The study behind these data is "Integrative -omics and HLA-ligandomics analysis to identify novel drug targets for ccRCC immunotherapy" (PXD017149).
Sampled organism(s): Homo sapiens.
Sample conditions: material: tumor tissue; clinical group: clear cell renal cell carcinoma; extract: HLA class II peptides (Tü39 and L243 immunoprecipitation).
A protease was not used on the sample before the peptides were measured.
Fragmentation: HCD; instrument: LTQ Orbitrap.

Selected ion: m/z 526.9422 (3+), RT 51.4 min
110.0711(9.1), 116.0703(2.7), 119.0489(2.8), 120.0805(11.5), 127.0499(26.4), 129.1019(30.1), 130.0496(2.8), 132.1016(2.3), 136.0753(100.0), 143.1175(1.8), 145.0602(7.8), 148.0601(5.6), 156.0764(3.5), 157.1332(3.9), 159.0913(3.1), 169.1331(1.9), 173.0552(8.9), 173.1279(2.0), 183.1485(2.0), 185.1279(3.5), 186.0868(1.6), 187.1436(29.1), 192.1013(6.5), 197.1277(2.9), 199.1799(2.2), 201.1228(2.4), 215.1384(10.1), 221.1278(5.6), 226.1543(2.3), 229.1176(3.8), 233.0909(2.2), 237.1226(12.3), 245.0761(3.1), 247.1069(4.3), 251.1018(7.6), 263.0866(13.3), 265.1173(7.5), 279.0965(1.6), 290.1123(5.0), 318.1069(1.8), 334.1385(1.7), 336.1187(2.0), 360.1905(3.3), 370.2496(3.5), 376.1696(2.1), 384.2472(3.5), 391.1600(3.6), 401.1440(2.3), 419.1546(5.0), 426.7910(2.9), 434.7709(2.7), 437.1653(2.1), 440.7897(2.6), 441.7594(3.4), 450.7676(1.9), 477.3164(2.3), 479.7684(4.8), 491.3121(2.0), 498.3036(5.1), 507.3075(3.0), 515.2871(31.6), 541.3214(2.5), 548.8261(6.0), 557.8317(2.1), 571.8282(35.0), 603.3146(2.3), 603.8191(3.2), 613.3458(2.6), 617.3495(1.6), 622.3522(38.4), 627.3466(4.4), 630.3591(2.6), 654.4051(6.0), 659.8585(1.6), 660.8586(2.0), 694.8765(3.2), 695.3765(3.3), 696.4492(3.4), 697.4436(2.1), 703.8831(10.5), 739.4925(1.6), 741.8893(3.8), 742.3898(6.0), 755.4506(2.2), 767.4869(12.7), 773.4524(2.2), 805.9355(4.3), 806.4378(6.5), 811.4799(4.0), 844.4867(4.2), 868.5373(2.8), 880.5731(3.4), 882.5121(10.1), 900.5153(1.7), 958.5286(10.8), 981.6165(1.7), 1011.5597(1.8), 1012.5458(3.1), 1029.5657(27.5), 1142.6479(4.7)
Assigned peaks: y1-H2O (130.05) | immonium Y (136.08) | a2 (145.06) | y1 (148.06) | int(IA-CO) (157.13) | b2 (173.06) | int(IA) (185.13) | int(AN) (186.09) | int(TI-CO) (187.14) | int(TI-H2O) (197.13) | int(ID-CO) (201.12) | int(TI) (215.14) | int(ID) (229.12) | int(YT-CO) (237.12) | y2-H2O (245.08) | int(YT-H2O) (247.11) | int(DY-CO) (251.10) | y2 (263.09) | int(YT) (265.12) | int(DY) (279.10) | b3-H2O (318.11) | b3 (336.12) | y3 (376.17) | b4-H2O (419.15) | b4 (437.17) | y8 2+ (479.77) | y9 2+ (515.29) | y10 2+ (571.83) | y11-H2O 2+ (613.35) | y5 (617.35) | y11 2+ (622.35) | y12-H2O 2+ (694.88) | y12-NH3 2+ (695.38) | y12 2+ (703.88) | y6 (773.45) | y7 (844.49) | y8 (958.53) | y9-H2O (1011.56) | y9-NH3 (1012.55) | y9 (1029.57) | y10 (1142.65)
Peptide candidates:
  GDYTIANARKLIDE (confidence 99%)
Modified residues: none | Formula: C68H111N19O24 | Intensity explained: 62% | Bonds covered: 11 of 13 | From protein: Protein XRP2 (RP2, O75695) | Species: Homo sapiens